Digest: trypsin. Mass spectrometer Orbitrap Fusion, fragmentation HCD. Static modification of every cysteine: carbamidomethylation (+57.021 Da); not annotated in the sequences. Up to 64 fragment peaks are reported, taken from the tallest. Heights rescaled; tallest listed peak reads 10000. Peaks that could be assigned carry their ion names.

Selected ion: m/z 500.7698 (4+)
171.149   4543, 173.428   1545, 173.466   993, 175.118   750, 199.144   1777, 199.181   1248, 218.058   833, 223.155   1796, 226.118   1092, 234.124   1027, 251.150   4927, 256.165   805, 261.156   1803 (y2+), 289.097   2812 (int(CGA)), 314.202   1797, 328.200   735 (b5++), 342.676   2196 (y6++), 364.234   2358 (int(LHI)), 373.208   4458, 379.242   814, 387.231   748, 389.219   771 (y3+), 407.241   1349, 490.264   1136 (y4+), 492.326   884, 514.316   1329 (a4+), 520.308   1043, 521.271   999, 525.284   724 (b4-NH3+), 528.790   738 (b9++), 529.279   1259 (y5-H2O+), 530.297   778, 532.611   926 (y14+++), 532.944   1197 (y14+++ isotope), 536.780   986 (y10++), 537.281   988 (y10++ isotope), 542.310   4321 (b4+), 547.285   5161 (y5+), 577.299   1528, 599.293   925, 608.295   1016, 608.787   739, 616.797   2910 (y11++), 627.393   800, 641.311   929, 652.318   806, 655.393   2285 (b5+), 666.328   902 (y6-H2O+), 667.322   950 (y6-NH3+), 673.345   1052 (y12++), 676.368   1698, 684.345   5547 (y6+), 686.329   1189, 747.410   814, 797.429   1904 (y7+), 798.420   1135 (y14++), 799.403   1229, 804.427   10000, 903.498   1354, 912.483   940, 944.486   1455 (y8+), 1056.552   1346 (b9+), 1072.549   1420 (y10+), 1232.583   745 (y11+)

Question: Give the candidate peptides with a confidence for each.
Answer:
- YKLHIICGAFLHGTQNK (near certain, 99%)

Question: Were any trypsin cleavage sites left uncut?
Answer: After K2; 1 in total.

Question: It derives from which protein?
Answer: Glycosyltransferase, group 1 family protein (HMPREF0397_1952, D5RFG7), residues 35 to 51.

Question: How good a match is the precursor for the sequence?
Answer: The calculated m/z is 500.7688, so the error is +2.0 ppm.